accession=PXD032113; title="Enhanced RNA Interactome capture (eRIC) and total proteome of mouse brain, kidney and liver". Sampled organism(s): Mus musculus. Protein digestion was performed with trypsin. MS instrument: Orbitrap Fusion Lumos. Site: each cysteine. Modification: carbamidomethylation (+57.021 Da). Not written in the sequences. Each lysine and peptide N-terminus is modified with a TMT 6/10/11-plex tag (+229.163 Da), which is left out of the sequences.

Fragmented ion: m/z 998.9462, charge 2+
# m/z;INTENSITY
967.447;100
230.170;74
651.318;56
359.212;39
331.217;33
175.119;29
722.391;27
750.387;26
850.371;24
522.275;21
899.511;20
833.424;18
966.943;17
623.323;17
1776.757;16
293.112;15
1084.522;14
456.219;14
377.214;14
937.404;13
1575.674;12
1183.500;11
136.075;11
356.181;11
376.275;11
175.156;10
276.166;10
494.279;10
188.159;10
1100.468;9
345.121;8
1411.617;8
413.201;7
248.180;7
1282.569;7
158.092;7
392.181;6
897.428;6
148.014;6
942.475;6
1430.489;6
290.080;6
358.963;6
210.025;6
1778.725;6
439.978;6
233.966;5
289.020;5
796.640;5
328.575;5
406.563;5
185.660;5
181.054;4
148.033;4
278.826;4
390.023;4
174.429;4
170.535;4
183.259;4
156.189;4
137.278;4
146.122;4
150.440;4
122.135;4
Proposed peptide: EYEVM[Oxidation]YSPSCETTR (99%)
Mods: oxidation on M5; Bonds covered: 10 of 13; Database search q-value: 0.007; From protein: La-related protein 4 (Larp4, Q8BWW4); Location: 63-76; Measured neutral mass: 1995.878 Da; Order not fixed by the main ion series: P8-E11
Annotated peaks: imm Y at 136.075; y1-NH3 at 158.092; y1 at 175.119; tag ion at 230.170; y2 at 276.166; a1 at 331.217; PSC internal at 345.121; b1 at 359.212; y3 at 377.214; YEV internal at 392.181; a2 at 494.279; b2 at 522.275; a3 at 623.323; b3 at 651.318; a4 at 722.391; b4 at 750.387; b5-CH4SO at 833.424; y7 at 850.371; b5 at 897.428; y8 at 937.404; precursor-CH4SO^2+ at 966.943; y9 at 1100.468; y10-CH4SO at 1183.500; y11-CH4SO at 1282.569; y12-CH4SO at 1411.617